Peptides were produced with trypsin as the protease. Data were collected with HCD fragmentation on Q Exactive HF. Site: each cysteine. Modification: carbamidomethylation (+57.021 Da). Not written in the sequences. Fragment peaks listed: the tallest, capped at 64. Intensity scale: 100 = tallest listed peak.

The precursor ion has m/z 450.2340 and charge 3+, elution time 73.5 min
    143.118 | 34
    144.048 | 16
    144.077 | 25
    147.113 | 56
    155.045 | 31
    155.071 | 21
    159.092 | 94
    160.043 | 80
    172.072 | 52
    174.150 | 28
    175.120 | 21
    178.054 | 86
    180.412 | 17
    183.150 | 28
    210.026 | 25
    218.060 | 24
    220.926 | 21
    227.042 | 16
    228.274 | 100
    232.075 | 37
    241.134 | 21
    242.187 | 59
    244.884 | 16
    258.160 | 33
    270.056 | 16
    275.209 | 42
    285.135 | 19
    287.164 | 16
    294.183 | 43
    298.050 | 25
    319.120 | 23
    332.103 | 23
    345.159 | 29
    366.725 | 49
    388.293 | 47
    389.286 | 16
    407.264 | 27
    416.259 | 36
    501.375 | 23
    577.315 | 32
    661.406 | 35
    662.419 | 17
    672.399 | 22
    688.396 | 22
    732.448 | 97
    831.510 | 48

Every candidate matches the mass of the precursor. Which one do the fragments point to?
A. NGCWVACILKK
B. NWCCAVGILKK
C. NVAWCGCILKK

A: NGCWVACILKK.

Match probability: 0.99
Peak assignments: a2 = 144.077 | y1 = 147.113 | b2-NH3 = 155.045 | imm. W = 159.092 | b2 = 172.072 | internal GC = 218.060 | internal AC = 232.075 | internal LK = 242.187 | y2 = 275.209 | b3 = 332.103 | internal ACI = 345.159 | y6++ = 366.725 | y3 = 388.293 | y7++ = 416.259 | y4 = 501.375 | y5 = 661.406 | y6 = 732.448 | y7 = 831.510